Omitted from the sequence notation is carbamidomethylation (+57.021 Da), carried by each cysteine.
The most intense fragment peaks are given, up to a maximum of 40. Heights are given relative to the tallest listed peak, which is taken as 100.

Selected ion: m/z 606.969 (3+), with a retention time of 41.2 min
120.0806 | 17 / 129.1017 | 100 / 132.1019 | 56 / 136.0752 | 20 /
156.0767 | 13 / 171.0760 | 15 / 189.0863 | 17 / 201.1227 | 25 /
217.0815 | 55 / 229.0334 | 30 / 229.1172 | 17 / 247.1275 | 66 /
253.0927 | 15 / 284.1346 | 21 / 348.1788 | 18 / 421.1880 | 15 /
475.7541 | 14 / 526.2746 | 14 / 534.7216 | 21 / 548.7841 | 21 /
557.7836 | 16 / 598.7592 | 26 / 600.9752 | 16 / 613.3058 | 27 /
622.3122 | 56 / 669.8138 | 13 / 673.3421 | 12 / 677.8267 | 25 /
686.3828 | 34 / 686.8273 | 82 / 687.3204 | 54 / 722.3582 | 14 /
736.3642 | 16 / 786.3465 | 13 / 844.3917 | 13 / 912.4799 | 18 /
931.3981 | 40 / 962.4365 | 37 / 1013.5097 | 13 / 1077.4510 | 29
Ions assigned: {"y1+ +L": 132.10, "y2+ +D": 247.13, "y3+ +T": 348.18, "b6+": 686.38, "b8+ +PE": 912.48, "b9+ +T": 1013.51, "b10++ +T": 557.78, "b11++ +E": 622.31, "b12++ +E": 686.83, "b13++ +V": 736.36, "b15++ +TD": 844.39, "y2-H2O+": 229.12, "y6-H2O+": 687.32, "b10-H2O++": 548.78, "b11-H2O++": 613.31, "b12-H2O++": 677.83, "p-H2O+++": 600.98, "TD-CO internal": 189.09, "VT internal": 201.12, "TD internal": 217.08}
Best hit: KEKATQPETTEEVTDL
Chance of being right: 99%
Matched intensity: 57%
Cleavages seen: 9 of 15
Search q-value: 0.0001
Protein match: Shootin-1 (SHTN1, A0MZ66)
Protein's organism: Homo sapiens

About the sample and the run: Sample species: Homo sapiens. Digest: Lys-N. Instrument: Orbitrap Eclipse, HCD.